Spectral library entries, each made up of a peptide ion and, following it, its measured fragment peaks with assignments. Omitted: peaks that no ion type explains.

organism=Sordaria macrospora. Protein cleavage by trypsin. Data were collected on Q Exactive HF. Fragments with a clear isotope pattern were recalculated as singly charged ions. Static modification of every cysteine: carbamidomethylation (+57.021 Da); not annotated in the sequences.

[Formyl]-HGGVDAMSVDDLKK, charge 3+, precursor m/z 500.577
104.053 40 immonium M
110.072 16 immonium H
129.103 57 y1-H2O
130.087 14 y1-NH3
147.113 23 y1
166.062 11 b1
223.083 6 b2
275.208 19 y2
280.104 15 b3
330.130 7 int. VDD
351.178 8 a4
379.173 19 b4
388.293 12 y3
417.163 12 int. SVDD
476.190 16 b5-H2O
494.200 100 b5
503.322 9 y4
537.240 11 a6
547.221 12 b6-H2O
565.237 86 b6
618.348 37 y5
696.277 9 b7
717.419 18 y6
765.300 11 b8-H2O
804.449 68 y7
Probability correct: 0.85

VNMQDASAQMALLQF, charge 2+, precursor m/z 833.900
120.081 21 immonium F
166.087 13 y1
276.135 83 y2-H2O
277.117 58 y2-NH3
294.145 35 y2
298.212 3 int. ALL
316.170 7 int. MAL
331.144 16 int. AQM
355.234 7 int. LLQ
390.200 7 y3-NH3
402.180 5 int. AQMA
407.229 13 y3
728.299 16 b7-H2O
746.315 14 b7
799.339 32 b8-H2O
817.352 21 b8
927.399 7 b9-H2O
928.375 4 b9-NH3
945.410 100 b9
1076.450 66 b10
1129.469 7 b11-H2O
1147.479 29 b11
Probability correct: 0.99

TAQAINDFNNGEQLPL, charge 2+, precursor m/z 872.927
120.081 2 immonium F
145.097 2 a2
155.081 1 b2-H2O
157.133 1 int. AI-CO
173.093 3 b2
185.129 2 int. AI
187.072 1 int. GE
200.104 3 int. AQ
200.140 1 int. IN-CO
211.144 2 y2-H2O
214.156 1 int. QL-CO
228.134 2 int. IN
229.155 100 y2
242.150 1 int. QL
301.114 1 int. NGE
301.150 7 b3
313.188 2 int. QAI
315.130 2 int. GEQ
342.239 4 y3
354.177 2 b4-H2O
372.188 13 b4
429.177 1 int. NGEQ
457.279 2 a5
467.265 2 b5-H2O
485.273 5 b5
491.194 1 int. NDFN
599.321 2 b6
696.336 1 b7-H2O
697.324 1 b7-NH3
714.338 3 b7
844.397 1 b8-NH3
861.413 2 b8
958.427 1 b9-NH3
975.463 1 b9
1146.540 1 b11
1258.536 2 b12-NH3
1275.573 2 b12
Probability correct: 0.99